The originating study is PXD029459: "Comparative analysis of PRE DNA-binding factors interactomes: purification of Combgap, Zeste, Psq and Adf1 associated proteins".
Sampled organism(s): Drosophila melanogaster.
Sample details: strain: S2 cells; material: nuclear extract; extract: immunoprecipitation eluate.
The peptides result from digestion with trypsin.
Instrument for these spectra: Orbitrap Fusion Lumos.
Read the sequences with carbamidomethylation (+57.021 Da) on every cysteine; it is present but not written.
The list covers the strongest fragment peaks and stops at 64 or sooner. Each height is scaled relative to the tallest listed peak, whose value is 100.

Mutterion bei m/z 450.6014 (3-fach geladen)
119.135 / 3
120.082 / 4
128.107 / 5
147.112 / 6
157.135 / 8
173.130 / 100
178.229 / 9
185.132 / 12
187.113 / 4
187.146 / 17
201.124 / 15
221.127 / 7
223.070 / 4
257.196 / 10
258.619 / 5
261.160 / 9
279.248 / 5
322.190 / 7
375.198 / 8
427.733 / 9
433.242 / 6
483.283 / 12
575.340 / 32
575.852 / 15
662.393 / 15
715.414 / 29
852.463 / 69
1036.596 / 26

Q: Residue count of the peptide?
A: Number of residues: 12.

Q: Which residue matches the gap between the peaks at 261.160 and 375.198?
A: Peak-to-peak difference 114.038; matches asparagine (N), residue mass 114.043.

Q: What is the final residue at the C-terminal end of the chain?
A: K, lysine.

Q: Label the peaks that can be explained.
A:
y1 +K: 147.112
y2 +N: 261.160
y3 +N: 375.198
y6 +NLI: 715.414
y7 +H: 852.463
y8++ +L: 483.283
y9 +A: 1036.596
y10++ +I: 575.340
b2 +SI: 201.124
a2: 173.130
ALH internal: 322.190

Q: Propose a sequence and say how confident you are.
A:
  SIIALHNLINNK (99%)

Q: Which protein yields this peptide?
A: 26S proteasome non-ATPase regulatory subunit 7 (Rpn8, P26270), residues 271 to 282.

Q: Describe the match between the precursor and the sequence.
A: The calculated m/z is 450.6015, so the error is -0.2 ppm.

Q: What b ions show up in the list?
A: b2.